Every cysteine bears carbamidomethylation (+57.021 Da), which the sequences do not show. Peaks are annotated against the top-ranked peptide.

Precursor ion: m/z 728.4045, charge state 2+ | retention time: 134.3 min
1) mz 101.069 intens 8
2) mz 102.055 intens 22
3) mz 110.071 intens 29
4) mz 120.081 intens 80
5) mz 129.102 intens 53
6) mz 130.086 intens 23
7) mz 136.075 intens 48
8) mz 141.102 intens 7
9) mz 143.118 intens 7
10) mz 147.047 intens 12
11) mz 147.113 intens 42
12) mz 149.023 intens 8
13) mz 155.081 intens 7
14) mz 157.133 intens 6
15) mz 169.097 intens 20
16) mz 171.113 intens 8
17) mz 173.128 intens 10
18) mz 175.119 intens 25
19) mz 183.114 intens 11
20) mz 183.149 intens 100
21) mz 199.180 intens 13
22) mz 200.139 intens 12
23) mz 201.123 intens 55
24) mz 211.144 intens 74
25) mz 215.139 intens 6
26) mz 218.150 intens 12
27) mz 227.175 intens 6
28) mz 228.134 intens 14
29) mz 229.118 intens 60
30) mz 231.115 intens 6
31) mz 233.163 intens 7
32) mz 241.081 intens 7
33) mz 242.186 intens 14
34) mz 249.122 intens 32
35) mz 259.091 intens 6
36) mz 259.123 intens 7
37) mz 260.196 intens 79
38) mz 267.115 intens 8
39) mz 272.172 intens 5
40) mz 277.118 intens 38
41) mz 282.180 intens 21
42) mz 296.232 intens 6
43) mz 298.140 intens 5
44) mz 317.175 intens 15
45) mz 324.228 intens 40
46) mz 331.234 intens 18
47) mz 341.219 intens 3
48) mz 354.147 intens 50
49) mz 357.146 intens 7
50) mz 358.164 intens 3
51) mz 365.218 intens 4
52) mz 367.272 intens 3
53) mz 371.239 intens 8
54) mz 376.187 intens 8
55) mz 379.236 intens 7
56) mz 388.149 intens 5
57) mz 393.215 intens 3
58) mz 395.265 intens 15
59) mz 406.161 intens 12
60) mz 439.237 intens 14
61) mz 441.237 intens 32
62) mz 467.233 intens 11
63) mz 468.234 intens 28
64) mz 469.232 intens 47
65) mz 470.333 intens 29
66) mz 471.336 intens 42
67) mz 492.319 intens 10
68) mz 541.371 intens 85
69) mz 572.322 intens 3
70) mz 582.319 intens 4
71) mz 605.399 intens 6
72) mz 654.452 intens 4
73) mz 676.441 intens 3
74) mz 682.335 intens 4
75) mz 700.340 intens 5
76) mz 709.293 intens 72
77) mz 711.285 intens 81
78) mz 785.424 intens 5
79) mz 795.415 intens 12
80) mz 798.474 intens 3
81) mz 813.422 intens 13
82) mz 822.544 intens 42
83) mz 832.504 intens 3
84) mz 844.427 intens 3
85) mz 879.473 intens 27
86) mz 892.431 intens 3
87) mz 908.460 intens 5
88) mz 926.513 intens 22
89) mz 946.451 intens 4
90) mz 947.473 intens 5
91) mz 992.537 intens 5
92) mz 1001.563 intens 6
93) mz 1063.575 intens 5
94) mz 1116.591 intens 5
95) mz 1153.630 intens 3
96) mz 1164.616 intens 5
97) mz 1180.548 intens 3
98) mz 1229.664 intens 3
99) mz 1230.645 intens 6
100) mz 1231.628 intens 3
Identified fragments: 147.113: y1 +K, 218.150: y2 +A, 331.234: y3 +I, 541.371: y5 +PI, 654.452: y6 +I, 822.544: y8 +PA, 229.118: b2 +VE, 376.187: b3 +F, 129.102: y1-H2O, 130.086: y1-NH3, 200.139: y2-H2O, 201.123: a2, 282.180: internal-PAI, 298.140: internal-EPA, 324.228: internal-IPI, 379.236: internal-PAIP, 388.149: internal-EFE-H2O, 395.265: internal-AIPI, 406.161: internal-EFE, 492.319: internal-PAIPI, 605.399: internal-PAIPII, 102.055: imm(E), 120.081: imm(F)
Ranking:
* VEFEEPAIPIIAK, 99%
Chemical formula: C69H110N14O20
Theoretical neutral mass: 1454.8021 Da
Precursor error: -5.2 ppm
Explained intensity: 34%
Backbone bonds with an ion: 8 of 12
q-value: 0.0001
Residues whose order the peaks leave open: V1-E2, P6-A7, P9-I10

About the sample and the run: Species of origin: Schistosoma mansoni. Conditions of this sample: material: male head; time: adult, 45 days after mouse infection; sex: male. Digestion protease: trypsin.